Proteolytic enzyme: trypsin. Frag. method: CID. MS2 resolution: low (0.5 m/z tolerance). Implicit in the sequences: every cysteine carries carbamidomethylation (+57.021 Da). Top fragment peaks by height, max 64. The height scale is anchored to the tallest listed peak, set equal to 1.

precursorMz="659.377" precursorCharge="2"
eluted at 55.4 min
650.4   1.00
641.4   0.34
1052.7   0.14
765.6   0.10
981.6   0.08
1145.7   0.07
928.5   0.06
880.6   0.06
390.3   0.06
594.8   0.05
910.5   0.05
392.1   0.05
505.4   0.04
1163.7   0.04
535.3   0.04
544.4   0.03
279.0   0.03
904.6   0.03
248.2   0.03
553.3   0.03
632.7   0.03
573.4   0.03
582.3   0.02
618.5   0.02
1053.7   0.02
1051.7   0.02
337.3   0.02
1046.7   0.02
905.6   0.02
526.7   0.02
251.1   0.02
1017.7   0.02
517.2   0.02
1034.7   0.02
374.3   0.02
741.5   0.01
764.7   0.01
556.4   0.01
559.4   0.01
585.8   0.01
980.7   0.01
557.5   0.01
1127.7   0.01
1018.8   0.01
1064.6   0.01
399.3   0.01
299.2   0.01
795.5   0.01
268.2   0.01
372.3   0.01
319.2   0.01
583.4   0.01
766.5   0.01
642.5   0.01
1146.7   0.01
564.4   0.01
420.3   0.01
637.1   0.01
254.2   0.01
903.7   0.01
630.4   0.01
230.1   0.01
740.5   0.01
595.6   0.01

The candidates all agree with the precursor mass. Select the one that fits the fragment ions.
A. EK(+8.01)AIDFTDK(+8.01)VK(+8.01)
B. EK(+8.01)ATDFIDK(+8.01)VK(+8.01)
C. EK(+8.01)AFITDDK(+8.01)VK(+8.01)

Answer: B
The b and y ion matches total 12 for A, 16 for B and 13 for C.

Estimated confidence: 99%
Fragment ions: 248.2 (b2-H2O); 390.3 (y3); 505.4 (y4); 535.3 (b5-H2O); 553.3 (b5); 594.8 (y10²⁺); 618.5 (y5); 650.4 (prec-H2O²⁺); 765.6 (y6); 766.5 (y6+i); 880.6 (y7); 910.5 (b8-H2O); 928.5 (b8); 981.6 (y8); 1052.7 (y9); 1053.7 (y9+i); 1145.7 (b10-H2O); 1163.7 (b10)